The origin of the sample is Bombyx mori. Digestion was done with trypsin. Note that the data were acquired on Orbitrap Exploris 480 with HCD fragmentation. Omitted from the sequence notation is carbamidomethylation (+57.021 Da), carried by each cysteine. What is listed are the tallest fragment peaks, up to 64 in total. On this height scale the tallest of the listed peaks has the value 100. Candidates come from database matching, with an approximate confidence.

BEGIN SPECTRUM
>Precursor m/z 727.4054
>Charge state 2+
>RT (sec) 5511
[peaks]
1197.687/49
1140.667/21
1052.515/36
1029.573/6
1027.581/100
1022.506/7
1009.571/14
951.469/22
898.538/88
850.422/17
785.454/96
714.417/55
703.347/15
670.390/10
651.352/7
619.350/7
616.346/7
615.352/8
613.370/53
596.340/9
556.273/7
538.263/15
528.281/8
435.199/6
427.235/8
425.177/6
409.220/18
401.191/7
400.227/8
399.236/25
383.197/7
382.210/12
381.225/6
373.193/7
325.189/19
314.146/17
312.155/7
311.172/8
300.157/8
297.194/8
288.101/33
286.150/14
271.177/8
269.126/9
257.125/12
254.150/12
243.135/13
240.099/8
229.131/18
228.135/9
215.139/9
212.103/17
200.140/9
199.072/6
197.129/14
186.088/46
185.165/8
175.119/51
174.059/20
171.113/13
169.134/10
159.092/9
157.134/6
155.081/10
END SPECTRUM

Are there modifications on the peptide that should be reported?
No.

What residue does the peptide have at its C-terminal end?
R = arginine.

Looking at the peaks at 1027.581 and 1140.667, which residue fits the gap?
The spacing comes out at 113.086. That corresponds to leucine or isoleucine (L/I), residue mass 113.084.

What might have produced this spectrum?
GAGAGLELATPVLER
Match probability: 99%
Runners-up: -

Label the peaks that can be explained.
m/z 175.119: y1
m/z 613.370: y5
m/z 714.417: y6
m/z 785.454: y7
m/z 898.538: y8
m/z 1027.581: y9
m/z 1140.667: y10
m/z 1197.687: y11
m/z 186.088: b3
m/z 257.125: b4
m/z 314.146: b5
m/z 427.235: b6
m/z 556.273: b7
m/z 286.150: y2-H2O
m/z 399.236: y3-H2O
m/z 596.340: y5-NH3
m/z 1009.571: y9-H2O
m/z 409.220: b6-H2O
m/z 538.263: b7-H2O
m/z 651.352: b8-H2O
m/z 229.131: a4
m/z 528.281: a7
m/z 169.134: PV-CO internal
m/z 171.113: GL internal
m/z 197.129: PV internal
m/z 215.139: LE-CO internal
m/z 243.135: LE internal
m/z 300.157: GLE internal

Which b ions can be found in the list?
b3, b4, b5, b6 and b7.